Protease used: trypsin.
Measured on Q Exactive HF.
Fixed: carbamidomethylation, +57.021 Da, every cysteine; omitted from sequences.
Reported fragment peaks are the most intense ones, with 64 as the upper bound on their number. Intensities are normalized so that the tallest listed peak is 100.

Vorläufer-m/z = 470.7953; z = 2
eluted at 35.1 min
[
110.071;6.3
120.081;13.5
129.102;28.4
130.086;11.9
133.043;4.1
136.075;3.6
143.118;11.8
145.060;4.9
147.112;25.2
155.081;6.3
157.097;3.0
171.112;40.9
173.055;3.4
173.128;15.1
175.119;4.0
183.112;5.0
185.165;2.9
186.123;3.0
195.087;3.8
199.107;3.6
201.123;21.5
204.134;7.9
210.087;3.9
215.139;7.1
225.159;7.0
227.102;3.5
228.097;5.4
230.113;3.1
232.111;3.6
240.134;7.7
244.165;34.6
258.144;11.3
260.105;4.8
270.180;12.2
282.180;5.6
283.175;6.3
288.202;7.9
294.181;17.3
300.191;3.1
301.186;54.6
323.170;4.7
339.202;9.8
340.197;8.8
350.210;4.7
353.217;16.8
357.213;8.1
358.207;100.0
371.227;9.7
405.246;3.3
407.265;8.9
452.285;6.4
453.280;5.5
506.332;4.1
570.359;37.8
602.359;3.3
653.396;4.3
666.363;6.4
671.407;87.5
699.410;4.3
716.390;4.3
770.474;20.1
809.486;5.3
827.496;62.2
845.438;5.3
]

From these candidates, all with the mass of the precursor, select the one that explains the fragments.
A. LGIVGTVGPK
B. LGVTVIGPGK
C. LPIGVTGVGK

Option: B; peptide: LGVTVIGPGK. Ion matches (b and y): 6 for A, 11 for B and 3 for C.

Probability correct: 0.99
What each peak is: y1-H2O+ at 129.102, y1-NH3+ at 130.086, a2+ at 143.118, y1+ at 147.112, int(GP) at 155.081, int(GV) at 157.097, b2+ at 171.112, int(VT-CO) at 173.128, int(VT-H2O) at 183.112, y2-H2O+ at 186.123, int(VT) at 201.123, y2+ at 204.134, int(GVT-H2O) at 240.134, int(GVT) at 258.144, b3+ at 270.180, int(VTV-H2O) at 282.180, y3-H2O+ at 283.175, int(VTV) at 300.191, y3+ at 301.186, y4-H2O+ at 340.197, b4-H2O+ at 353.217, int(GVTV) at 357.213, y4+ at 358.207, b4+ at 371.227, y9-H2O++ at 405.246, b5-H2O+ at 452.285, y6+ at 570.359, y7-H2O+ at 653.396, y7+ at 671.407, y8+ at 770.474, y9-H2O+ at 809.486, y9+ at 827.496